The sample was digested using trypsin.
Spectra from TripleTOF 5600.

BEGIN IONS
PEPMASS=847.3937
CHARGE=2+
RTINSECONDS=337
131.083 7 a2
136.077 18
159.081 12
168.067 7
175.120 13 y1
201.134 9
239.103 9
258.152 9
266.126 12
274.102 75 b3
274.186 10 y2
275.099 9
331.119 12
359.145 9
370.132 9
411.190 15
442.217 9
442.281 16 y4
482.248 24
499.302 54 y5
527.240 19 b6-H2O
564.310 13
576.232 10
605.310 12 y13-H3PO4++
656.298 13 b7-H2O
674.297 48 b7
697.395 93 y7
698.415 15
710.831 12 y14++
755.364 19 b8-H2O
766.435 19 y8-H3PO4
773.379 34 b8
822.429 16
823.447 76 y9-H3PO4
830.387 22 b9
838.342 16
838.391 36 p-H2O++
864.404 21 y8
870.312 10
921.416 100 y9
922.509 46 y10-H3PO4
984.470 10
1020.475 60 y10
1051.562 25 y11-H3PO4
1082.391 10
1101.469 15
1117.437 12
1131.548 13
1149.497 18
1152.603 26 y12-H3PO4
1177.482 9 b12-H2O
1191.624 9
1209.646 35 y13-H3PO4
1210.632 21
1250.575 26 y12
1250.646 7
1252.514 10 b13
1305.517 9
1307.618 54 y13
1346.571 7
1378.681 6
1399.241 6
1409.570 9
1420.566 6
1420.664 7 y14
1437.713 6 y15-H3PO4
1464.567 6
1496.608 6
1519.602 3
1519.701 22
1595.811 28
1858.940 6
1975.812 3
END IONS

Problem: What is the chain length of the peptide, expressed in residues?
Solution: 17 residues.

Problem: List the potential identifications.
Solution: {"SADLGTEVGS[+79.9663]PTGPAVR": "high"}

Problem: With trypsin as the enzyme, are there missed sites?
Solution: No missed sites.

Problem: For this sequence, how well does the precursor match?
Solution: The m/z should be 847.3933 in theory, so the error is +0.5 ppm.

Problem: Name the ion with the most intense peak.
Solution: Ion: y9. m/z: 921.416. Corresponds to the last 9 residues (GSPTGPAVR), charge 1+.